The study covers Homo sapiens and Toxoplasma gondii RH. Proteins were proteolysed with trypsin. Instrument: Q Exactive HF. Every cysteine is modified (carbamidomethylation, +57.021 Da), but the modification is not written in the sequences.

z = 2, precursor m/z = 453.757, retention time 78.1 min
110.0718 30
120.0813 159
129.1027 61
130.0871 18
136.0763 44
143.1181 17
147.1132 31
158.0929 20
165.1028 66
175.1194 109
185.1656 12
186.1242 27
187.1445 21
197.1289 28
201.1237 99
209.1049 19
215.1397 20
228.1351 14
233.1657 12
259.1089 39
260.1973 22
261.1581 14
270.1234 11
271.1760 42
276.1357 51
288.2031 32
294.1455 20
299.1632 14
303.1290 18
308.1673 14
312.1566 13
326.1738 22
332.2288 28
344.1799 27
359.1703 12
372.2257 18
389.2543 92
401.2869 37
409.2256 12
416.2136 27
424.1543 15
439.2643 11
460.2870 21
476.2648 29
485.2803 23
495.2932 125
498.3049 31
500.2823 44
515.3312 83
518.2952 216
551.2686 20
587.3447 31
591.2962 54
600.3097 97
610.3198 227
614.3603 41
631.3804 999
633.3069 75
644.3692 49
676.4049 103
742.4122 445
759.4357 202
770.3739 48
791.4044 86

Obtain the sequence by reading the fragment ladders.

A precursor at m/z 453.757 with charge 2+ means a neutral mass of 905.499 Da.

For the y series, read from the C-terminus and start from water plus a proton (19.018):
y1 175.1194: +156.1016 = R
y2 288.2031: +113.0837 = L/I
y3 389.2543: +101.0512 = T
y4 518.2952: +129.0409 = E
y5 631.3804: +113.0852 = L/I
y6 759.4357: +128.0553 = Q
Subtract the last y ion from the whole peptide (MH+): 147.07 = F

With a calculated mass of 905.497 Da, FQLETIR is the matched peptide. The masses do not tell L from I, so that choice is not read from the ladders.

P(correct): 0.99
Labelled peaks:
175.1194	y1
288.2031	y2
389.2543	y3
518.2952	y4
631.3804	y5
759.4357	y6
276.1357	b2
158.0929	y1-NH3
271.1760	y2-NH3
372.2257	y3-NH3
500.2823	y4-H2O
742.4122	y6-NH3
259.1089	b2-NH3
187.1445	int. TI-CO
197.1289	int. TI-H2O
215.1397	int. TI
326.1738	int. LET-H2O
344.1799	int. LET
120.0813	Imm-F